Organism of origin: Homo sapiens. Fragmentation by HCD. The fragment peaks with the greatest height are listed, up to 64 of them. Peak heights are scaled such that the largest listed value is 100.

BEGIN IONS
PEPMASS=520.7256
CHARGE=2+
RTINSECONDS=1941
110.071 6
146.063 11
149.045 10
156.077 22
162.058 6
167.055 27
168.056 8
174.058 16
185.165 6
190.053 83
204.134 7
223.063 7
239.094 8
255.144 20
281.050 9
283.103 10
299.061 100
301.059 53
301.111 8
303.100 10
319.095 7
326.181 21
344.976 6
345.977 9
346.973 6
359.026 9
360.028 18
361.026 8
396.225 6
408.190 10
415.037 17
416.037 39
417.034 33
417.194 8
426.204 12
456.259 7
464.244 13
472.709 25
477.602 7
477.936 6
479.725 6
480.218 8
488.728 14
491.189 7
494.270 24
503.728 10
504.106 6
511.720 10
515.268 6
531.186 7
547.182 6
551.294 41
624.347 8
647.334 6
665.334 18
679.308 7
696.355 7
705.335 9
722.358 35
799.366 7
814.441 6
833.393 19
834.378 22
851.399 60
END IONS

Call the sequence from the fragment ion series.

Taking the precursor at m/z 520.7256 with its charge of 2+, we get a neutral mass of 1039.437 Da.

y ladder (C-terminus first), start = water + proton (19.018):
y1 156.077: +137.059 = H
y2 255.144: +99.067 = V
y3 326.181: +71.037 = A
y5 494.270: +168.089 = a gap, perhaps A + P
y6 551.294: +57.024 = G
y7 665.334: +114.040 = N
y8 722.358: +57.024 = G
y9 851.399: +129.041 = E
MH+ - last y ion: 189.04 = M(+15.99) with the terminal +42.01

In the b series, reading runs from the N-terminus and begins at a proton (1.007):
b1 190.053: +189.046 = M(+15.99) with the terminal +42.01
b2 319.095: +129.042 = E
b 547.182: +228.087 = a gap, perhaps M + P, or N + N

Reading, N- to C-terminus: (+42.01)-M(+15.99)EGNG[168.089 Da]AVH (unresolved stretches are given as masses).

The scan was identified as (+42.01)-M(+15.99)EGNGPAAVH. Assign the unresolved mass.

PA weighs 168.090, for the gap of 168.089.
The peptide's calculated mass is 1039.439 Da.

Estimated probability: 0.99
Assigned peaks:
imm(H): 110.071
y1: 156.077
a1: 162.058
b1: 190.053
y2: 255.144
internal EGN-18: 283.103
internal EGN: 301.111
b2: 319.095
y3: 326.181
y9-18(2+): 417.194
y9(2+): 426.204
parent-64(2+): 488.728
y5: 494.270
parent-18(2+): 511.720
b5: 547.182
y6: 551.294
y7: 665.334
y8-17: 705.335
y8: 722.358
y9-18: 833.393
y9-17: 834.378
y9: 851.399